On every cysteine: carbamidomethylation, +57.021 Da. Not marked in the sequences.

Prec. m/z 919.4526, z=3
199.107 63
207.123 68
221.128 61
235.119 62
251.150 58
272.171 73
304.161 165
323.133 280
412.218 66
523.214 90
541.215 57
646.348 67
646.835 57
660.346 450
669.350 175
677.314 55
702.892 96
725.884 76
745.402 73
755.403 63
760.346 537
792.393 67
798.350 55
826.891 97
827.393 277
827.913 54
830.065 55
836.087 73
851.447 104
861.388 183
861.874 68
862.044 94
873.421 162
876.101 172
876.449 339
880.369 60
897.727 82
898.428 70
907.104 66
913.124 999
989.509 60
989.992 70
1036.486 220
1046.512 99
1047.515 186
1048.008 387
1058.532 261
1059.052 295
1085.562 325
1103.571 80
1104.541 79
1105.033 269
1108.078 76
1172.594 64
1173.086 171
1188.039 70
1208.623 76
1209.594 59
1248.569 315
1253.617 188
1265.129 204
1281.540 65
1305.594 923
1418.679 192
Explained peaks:
m/z 199.107: a2
m/z 207.123: int PH-CO
m/z 235.119: int PH
m/z 251.150: int HI
m/z 304.161: y2
m/z 323.133: b3-H2O
m/z 523.214: b5-H2O
m/z 541.215: b5
m/z 660.346: b12-H2O²⁺
m/z 669.350: b12²⁺
m/z 725.884: b13²⁺
m/z 745.402: b14-H2O²⁺
m/z 760.346: y6
m/z 826.891: y14²⁺
m/z 827.393: y14²⁺+i
m/z 851.447: b16-H2O²⁺
m/z 873.421: y7
m/z 913.124: precursor-H2O³⁺
m/z 989.509: b18-H2O²⁺
m/z 989.992: b18-NH3²⁺
m/z 1036.486: y8
m/z 1058.532: y18²⁺
m/z 1085.562: b10-H2O
m/z 1103.571: b10
m/z 1108.078: y19²⁺
m/z 1172.594: y20²⁺
m/z 1173.086: y20²⁺+i
m/z 1248.569: y10
m/z 1265.129: y22²⁺
m/z 1305.594: y11
m/z 1418.679: y12
Leading candidate: EPNAEVPRPIPHIGPDYIPTEEER isolated at M+1 - 90%
Modifications: none
Molecular formula: C122H187N33O40
Intensity explained: 64%
Bond coverage: 12 of 23
Source protein: OCIA domain-containing protein 1 (OCIAD1, Q9NX40)
Taxon: Homo sapiens
Measured neutral mass: 2755.336 Da (M+1 peak)
Order not fixed by the main ion series: E1-P2, N3-A4, P7-I10, P11-H12, P15-D16, P19-E22, E23-R24

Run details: The biological source of the sample is Homo sapiens. Conditions of this sample: material: colon mucosal biopsy (sigmoid colon); clinical group: healthy; treatment: snap frozen; time: 0 min before stabilization; method: label-free nanoLC-MS/MS, Q Exactive Plus, positive HCD. The protease used was trypsin. Dissociation method: HCD.